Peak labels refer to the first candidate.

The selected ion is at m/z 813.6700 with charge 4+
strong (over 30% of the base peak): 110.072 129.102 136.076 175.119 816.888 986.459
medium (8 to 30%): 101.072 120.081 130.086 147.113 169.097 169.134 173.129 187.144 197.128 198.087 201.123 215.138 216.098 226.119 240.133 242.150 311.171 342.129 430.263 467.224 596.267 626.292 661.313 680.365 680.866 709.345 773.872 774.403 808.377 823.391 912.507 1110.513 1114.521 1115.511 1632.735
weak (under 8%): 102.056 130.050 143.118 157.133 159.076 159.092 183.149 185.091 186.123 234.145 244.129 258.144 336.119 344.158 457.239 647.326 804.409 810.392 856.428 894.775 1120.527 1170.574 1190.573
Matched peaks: 175.119 = y1 +R, 467.224 = y3 +YE, 596.267 = y4 +E, 709.345 = y5 +I, 823.391 = y6 +N, 986.459 = y7 +Y, 1114.521 = y8 +Q, 626.292 = y9^2+ +H, 816.888 = y13^2+, 1120.527 = y18^2+, 201.123 = b2 +LS, 457.239 = b4 +QQ, 912.507 = b8, 808.377 = y13-NH3^2+, 311.171 = b3-H2O, 173.129 = a2, 344.158 = int SQQ, 647.326 = int PVANHQ, 101.072 = immonium Q, 102.056 = immonium E, 110.072 = immonium H, 136.076 = immonium Y
Best match: LSQQLDKVVTTNYKPVANHQYNIEYER with an M+1 precursor (confidence 90%)
PTMs: none | Formula: C144H224N40O46 | Calculated mass: 3249.6418 Da | Intensity explained: 44% | Cleavages seen: 13 of 26 | Protein: General transcription factor IIF subunit 2 (GTF2F2, P13984) | Location: 141-167 | Taxon: Homo sapiens | Precursor neutral mass: 3250.651 Da (M+1 peak)

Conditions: This one is from Homo sapiens. Experimental condition: material: peripheral blood mononuclear cells; treatment: untreated control; extract: nuclear proteins; method: Q Exactive LC-MS/MS. The peptides result from digestion with trypsin. Ion dissociation was performed by HCD.